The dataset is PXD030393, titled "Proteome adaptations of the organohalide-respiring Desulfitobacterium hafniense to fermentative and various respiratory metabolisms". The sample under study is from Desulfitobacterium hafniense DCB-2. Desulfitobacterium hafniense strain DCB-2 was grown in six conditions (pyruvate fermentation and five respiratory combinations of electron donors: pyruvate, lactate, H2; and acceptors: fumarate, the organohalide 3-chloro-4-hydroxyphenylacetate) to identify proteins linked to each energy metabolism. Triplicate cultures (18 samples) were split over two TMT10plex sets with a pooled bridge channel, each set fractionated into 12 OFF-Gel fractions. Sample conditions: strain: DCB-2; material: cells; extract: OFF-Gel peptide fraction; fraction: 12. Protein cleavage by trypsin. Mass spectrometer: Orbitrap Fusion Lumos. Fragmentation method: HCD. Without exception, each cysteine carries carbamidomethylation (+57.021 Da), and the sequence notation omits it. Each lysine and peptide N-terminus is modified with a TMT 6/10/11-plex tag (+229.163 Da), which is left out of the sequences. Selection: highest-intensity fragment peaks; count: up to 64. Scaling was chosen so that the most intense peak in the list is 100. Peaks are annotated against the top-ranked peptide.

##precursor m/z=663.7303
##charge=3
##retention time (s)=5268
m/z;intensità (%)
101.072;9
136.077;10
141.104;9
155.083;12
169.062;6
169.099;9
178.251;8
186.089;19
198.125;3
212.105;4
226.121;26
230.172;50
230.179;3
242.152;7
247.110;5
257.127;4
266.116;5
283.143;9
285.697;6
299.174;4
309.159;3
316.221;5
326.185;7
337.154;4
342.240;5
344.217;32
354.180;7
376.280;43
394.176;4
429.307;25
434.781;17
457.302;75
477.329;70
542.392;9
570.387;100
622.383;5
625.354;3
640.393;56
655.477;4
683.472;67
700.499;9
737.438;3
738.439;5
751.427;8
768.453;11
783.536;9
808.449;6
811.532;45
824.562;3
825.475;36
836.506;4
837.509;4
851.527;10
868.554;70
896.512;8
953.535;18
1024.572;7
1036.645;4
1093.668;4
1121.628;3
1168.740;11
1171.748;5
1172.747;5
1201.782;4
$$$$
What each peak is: 101.072 (Imm-Q) | 136.077 (Imm-Y) | 141.104 (internal-PA-CO) | 155.083 (internal-GP) | 169.099 (internal-PA) | 186.089 (internal-QG) | 226.121 (internal-GPA) | 230.172 (intact tag) | 242.152 (internal-LQ) | 257.127 (internal-AGQ) | 283.143 (internal-QGP) | 299.174 (internal-LQG) | 316.221 (a1) | 344.217 (b1) | 354.180 (internal-QGPA) | 376.280 (y1) | 429.307 (a2) | 457.302 (b2) | 477.329 (y2) | 542.392 (a3) | 570.387 (b3) | 622.383 (y3-H2O) | 640.393 (y3) | 655.477 (a4) | 683.472 (b4) | 751.427 (y4-NH3) | 768.453 (y4) | 783.536 (a5) | 808.449 (y5-NH3) | 811.532 (b5) | 825.475 (y5) | 851.527 (b6-NH3) | 868.554 (b6) | 896.512 (y6) | 953.535 (y7) | 1024.572 (y8) | 1036.645 (b8) | 1093.668 (b9) | 1121.628 (y9)
Leading candidate: NIILQGPAGAGQYTK
Confidence: very strong, 99%
Other possibilities: none
Formula: C84[13C]8H151N21[15N]2O25 | Protein: 6-phosphogluconate dehydrogenase NAD-binding (Dhaf_1318, B8G256) | Position in protein: 161-175 | Protein's organism: Desulfitobacterium hafniense | Order not fixed by the main ion series: none